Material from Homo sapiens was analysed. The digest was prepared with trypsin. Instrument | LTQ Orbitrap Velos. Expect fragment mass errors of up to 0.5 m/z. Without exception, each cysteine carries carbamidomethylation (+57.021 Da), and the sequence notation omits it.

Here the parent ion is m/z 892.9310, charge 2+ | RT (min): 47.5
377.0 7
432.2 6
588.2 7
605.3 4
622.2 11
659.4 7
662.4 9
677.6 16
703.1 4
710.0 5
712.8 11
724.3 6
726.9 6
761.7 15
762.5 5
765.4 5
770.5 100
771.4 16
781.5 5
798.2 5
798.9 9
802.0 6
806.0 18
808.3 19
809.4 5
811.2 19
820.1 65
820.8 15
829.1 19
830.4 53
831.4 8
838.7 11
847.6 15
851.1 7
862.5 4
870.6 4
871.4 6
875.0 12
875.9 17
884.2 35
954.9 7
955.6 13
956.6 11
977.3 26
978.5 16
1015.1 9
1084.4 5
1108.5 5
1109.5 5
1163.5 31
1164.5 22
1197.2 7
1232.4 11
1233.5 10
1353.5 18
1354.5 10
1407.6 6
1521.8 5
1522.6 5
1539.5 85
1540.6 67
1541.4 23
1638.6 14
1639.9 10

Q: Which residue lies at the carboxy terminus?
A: K (lysine).

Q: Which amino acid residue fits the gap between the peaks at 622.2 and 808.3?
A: A difference of 186.1 is observed; it matches tryptophan (W), residue mass 186.1.

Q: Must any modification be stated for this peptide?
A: The answer is no.

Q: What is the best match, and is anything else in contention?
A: GMKDRLEFWCTDVK
Certainty: 99%

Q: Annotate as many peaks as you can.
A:
770.5 → b12++
1539.5 → b12
1540.6 → b12 isotope
820.1 → b13++
830.4 → b7
884.2 → prec-H2O++
1163.5 → b9
977.3 → b8
1164.5 → b9 isotope
808.3 → y6
1353.5 → y10
677.6 → y10++
1638.6 → b13
955.6 → y7
622.2 → y5
712.8 → b11++
1354.5 → y10 isotope
662.4 → b10++
798.9 → y12++
831.4 → b7 isotope
588.2 → b5
432.2 → b4
1407.6 → b11-NH3
1521.8 → b12-H2O
809.4 → y6 isotope
1084.4 → y8
605.3 → y5-NH3